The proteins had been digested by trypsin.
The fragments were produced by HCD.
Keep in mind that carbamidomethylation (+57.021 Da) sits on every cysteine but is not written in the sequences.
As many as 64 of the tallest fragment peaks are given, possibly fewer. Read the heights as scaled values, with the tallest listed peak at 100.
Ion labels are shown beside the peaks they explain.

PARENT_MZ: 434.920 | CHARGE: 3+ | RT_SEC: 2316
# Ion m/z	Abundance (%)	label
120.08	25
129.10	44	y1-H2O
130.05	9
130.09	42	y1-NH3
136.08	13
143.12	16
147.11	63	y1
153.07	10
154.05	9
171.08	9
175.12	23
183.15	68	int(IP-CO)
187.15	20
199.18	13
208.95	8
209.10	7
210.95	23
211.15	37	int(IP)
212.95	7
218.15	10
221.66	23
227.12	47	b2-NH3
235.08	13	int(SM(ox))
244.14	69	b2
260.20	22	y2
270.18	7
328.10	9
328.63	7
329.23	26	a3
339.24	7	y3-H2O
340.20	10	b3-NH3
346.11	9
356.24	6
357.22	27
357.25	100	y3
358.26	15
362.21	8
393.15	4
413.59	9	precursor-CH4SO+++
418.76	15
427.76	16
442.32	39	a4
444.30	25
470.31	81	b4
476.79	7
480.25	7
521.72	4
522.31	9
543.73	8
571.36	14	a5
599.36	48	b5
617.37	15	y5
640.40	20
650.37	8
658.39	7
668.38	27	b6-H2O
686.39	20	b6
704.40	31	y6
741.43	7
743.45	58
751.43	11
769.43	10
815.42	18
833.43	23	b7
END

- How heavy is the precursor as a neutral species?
  The neutral mass is 1301.738 Da, from (m/z − 1.00728) × 3.

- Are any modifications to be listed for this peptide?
  Yes. Modification list: oxidation on M7.

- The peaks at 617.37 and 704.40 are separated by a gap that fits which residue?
  The gap equals 87.03 and corresponds to serine (S), which has a residue mass of 87.03.

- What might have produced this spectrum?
  SRLLESM(ox)IPIK
Conf.: confident, 99%

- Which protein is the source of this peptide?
  Protein YIPF3 (YIPF3, Q9GZM5), residues 131 to 141.